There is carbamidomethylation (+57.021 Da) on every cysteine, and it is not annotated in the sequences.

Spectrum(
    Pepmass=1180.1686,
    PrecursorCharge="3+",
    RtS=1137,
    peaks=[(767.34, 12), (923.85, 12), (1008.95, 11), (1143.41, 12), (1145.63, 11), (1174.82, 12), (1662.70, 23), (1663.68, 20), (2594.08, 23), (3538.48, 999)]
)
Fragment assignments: 767.34 = b14++ | 1662.70 = b15 +E | 1008.95 = b18++ +PEQ | 2594.08 = b24 | 3538.48 = prec
Match: GAVSM[Oxidation]NEDDVREDVEPEQASTGFNPEEADDNR
How sure: 0.60

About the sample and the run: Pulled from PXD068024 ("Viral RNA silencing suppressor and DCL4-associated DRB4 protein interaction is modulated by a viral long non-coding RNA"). Sample from Nicotiana benthamiana. Experimental condition: material: leaf; treatment: TurboID-EYFP-p14 (bait); extract: streptavidin enrichment of biotinylated proteins; dose: 200 µM biotin; time: 40 h post-infiltration plus 6 h biotin; method: timsTOF Pro 2, DDA. Proteins were digested with trypsin.